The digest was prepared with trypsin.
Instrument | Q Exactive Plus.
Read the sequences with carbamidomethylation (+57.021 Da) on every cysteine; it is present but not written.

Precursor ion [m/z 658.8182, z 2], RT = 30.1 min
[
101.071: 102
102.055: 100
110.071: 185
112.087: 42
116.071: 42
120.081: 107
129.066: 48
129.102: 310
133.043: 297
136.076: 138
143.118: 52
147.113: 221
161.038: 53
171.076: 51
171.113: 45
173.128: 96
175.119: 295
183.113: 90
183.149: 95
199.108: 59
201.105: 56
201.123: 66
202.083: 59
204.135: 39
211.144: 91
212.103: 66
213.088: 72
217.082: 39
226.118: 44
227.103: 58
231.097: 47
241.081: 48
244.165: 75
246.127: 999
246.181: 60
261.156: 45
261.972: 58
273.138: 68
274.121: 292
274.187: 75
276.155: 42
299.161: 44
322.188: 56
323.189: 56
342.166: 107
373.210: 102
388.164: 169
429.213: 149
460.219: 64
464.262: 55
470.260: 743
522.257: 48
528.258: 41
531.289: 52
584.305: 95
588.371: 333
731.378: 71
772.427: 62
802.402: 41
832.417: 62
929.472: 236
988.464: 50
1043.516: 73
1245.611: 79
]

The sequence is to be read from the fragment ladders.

Precursor: m/z 658.8182; charge: 2+; neutral mass: 1315.622 Da.

Take water plus a proton (19.018) as the start and read the y series from the C-terminus:
y1 147.113: +128.095 = K
y2 276.155: +129.042 = E
y3 373.210: +97.055 = P
y4 470.260: +97.050 = P
y5 584.305: +114.045 = N
y6 731.378: +147.073 = F
y7 832.417: +101.039 = T
y8 929.472: +97.055 = P
y9 1043.516: +114.044 = N
Last y ion to MH+: 273.11 = possibly C(+57.02) + L/I, or S + W

b ions in order from the N-terminus, measured from a proton (1.007):
b2 274.121: +273.114 = possibly C(+57.02) + L/I, or S + W
b3 388.164: +114.043 = N

Partial sequence: [273.114 Da]NPTFNPPEK.

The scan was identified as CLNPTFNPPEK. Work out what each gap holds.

C[Carbamidomethyl]L accounts for the 273.114 gap (calc. 273.115).
The whole peptide comes to 1315.623 Da, against 1315.622 measured.

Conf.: 0.99
Annotated peaks:
y1 147.113
y2 276.155
y3 373.210
y4 470.260
y5 584.305
y6 731.378
y7 832.417
y8 929.472
y9 1043.516
y9++ 522.257
b2 274.121
b3 388.164
y1-H2O 129.102
a1 133.043
a2 246.127
int(PT-CO) 171.113
int(PT) 199.108
int(NP) 212.103
int(PE) 227.103
int(NPTF) 460.219
E immonium 102.055
F immonium 120.081